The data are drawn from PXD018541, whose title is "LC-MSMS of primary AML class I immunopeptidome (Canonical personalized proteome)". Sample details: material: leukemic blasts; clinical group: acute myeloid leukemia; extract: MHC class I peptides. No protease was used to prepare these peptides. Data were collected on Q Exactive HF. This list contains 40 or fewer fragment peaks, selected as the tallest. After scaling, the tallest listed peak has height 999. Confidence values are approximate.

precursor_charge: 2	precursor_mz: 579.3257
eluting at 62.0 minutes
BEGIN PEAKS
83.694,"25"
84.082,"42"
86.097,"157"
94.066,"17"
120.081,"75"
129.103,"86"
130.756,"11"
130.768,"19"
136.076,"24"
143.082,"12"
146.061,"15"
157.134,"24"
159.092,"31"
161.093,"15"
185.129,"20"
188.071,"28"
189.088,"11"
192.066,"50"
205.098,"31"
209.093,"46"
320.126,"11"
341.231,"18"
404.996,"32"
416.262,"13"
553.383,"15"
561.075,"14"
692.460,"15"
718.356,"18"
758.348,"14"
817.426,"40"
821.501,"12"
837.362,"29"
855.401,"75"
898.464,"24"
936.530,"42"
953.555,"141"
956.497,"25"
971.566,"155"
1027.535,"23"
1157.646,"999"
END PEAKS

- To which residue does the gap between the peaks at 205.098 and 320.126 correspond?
  The spacing of 115.028 matches aspartate (D), whose residue mass is 115.027.

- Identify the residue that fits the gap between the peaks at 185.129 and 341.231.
  The two peaks differ by 156.102; this matches arginine (R), residue mass 156.101.

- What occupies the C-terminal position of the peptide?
  Tryptophan, i.e. W.

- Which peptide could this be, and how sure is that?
  LARVLREDW (99%)

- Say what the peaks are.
  205.10 [y1], 320.13 [y2], 718.36 [y5], 817.43 [y6], 185.13 [b2], 341.23 [b3], 553.38 [b5], 953.56 [b8], 956.50 [y7-NH3], 1027.54 [y8-NH3], 692.46 [b6-NH3], 821.50 [b7-NH3], 936.53 [b8-NH3], 157.13 [a2], 1157.65 [p], 86.10 [immonium L/I], 159.09 [immonium W]

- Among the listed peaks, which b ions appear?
  b2, b3, b5 and b8.